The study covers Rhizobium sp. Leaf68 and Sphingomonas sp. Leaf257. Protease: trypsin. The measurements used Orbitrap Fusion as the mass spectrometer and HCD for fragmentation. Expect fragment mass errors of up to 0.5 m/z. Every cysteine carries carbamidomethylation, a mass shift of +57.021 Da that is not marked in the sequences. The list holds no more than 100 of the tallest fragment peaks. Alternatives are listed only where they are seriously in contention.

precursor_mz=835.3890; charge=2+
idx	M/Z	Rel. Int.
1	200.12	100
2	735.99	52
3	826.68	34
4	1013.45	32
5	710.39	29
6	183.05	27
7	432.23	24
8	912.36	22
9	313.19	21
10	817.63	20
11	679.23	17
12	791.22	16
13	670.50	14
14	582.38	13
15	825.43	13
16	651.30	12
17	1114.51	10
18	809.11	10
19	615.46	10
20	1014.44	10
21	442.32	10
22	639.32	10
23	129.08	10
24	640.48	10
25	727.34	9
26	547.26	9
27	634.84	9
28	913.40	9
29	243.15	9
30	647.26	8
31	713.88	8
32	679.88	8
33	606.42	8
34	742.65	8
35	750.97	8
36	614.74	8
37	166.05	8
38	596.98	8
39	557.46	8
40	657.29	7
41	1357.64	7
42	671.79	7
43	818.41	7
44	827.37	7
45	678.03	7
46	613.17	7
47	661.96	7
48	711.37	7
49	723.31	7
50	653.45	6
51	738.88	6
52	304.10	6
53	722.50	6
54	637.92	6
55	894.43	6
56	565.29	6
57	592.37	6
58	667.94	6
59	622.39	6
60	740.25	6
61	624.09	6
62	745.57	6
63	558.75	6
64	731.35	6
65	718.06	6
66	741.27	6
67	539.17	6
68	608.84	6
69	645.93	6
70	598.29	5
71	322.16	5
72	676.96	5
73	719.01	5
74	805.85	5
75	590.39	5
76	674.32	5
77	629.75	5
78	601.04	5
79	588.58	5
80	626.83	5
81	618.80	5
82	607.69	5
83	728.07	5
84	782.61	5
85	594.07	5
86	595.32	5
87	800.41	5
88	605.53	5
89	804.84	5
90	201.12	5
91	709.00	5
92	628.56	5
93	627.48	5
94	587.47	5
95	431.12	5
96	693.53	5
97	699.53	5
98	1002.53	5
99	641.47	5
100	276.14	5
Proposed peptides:
#1 AQIENTTSDYDREK	99%
Modified residues: none
Formula: C68H108N20O29
Calculated monoisotopic mass: 1668.7591 Da
Precursor error: +2.6 ppm
Protein match: Chaperonin GroEL (groL, A0ABU5LUD5)
Order taken from the database: A1-Q2, E13-K14
Annotation: 129.08 y1-H2O | 183.05 b2-NH3 | 200.12 b2 | 276.14 y2 | 313.19 b3 | 432.23 y3 | 442.32 b4 | 539.17 b5-NH3 | 547.26 y4 | 614.74 y10^2 | 639.32 b6-H2O | 657.29 b6 | 670.50 y11-H2O^2 | 679.23 y11^2 | 710.39 y5 | 711.37 y5+i | 735.99 y12^2 | 825.43 y6 | 826.68 precursor-H2O^2 | 827.37 b8-H2O | 894.43 y7-H2O | 912.36 y7 | 913.40 y7+i | 1013.45 y8 | 1014.44 y8+i | 1114.51 y9 | 1357.64 y11